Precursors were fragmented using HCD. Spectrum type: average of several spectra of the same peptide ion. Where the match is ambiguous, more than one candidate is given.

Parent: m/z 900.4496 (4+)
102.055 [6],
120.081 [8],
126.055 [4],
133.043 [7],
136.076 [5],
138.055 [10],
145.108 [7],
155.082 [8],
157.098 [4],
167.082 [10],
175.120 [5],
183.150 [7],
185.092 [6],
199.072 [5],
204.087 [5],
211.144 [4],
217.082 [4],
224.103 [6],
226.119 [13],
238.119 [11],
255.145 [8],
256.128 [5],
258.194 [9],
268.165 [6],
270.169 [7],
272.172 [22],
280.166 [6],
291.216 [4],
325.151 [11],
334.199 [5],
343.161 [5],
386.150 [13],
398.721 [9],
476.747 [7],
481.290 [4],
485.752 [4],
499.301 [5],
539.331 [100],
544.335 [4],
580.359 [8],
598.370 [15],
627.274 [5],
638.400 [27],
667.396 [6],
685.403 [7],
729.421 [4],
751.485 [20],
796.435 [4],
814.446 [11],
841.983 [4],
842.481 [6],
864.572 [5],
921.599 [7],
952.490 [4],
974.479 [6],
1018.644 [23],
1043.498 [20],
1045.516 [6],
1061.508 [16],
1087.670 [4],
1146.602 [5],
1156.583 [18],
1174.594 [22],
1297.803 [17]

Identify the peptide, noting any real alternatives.
[+144.1021]-LPGSVSEC[+57.0215]SLPSASAGSSPQC[+57.0215]PLS[+79.9663]PGLIVPGIPR
Confidence: 0.99

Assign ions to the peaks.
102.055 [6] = imm(E),
120.081 [8] = unassigned,
126.055 [4] = unassigned,
133.043 [7] = imm(C(cam)),
136.076 [5] = unassigned,
138.055 [10] = unassigned,
145.108 [7] = cleaved tag,
155.082 [8] = internal PG,
157.098 [4] = internal PS-CO,
167.082 [10] = internal PS-H2O,
175.120 [5] = y1,
183.150 [7] = internal LP-CO,
185.092 [6] = internal PS,
199.072 [5] = internal SE-H2O,
204.087 [5] = unassigned,
211.144 [4] = internal LP,
217.082 [4] = internal SE,
224.103 [6] = unassigned,
226.119 [13] = internal PQ,
238.119 [11] = internal PSA-H2O,
255.145 [8] = y2-NH3,
256.128 [5] = internal PSA,
258.194 [9] = b1,
268.165 [6] = internal PGL,
270.169 [7] = y5++,
272.172 [22] = y2,
280.166 [6] = unassigned,
291.216 [4] = unassigned,
325.151 [11] = unassigned,
334.199 [5] = unassigned,
343.161 [5] = internal PSAS,
386.150 [13] = internal PQC[+57.0215],
398.721 [9] = unassigned,
476.747 [7] = unassigned,
481.290 [4] = b4-H2O,
485.752 [4] = unassigned,
499.301 [5] = b4,
539.331 [100] = y5,
544.335 [4] = y11-H3PO4++,
580.359 [8] = b5-H2O,
598.370 [15] = b5,
627.274 [5] = unassigned,
638.400 [27] = y6,
667.396 [6] = b6-H2O,
685.403 [7] = b6,
729.421 [4] = y14-H3PO4++,
751.485 [20] = y7,
796.435 [4] = b7-H2O,
814.446 [11] = b7,
841.983 [4] = y16-H3PO4++,
842.481 [6] = y16-H3PO4++ 13C,
864.572 [5] = y8,
921.599 [7] = y9,
952.490 [4] = unassigned,
974.479 [6] = b8,
1018.644 [23] = y10,
1043.498 [20] = b9-H2O,
1045.516 [6] = unassigned,
1061.508 [16] = b9,
1087.670 [4] = y11-H3PO4,
1146.602 [5] = a10,
1156.583 [18] = b10-H2O,
1174.594 [22] = b10,
1297.803 [17] = y13-H3PO4

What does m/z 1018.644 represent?
m/z 1018.644: y10, the last 10 residues (PGLIVPGIPR), charge 1+.

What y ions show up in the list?
y1, y2, y5, y6, y7, y8, y9 and y10.

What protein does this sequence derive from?
PML-RARA-regulated adapter molecule 1 (Pram1, Q6BCL1), residues 402 to 435.

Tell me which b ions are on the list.
b1, b4, b5, b6, b7, b8, b9 and b10.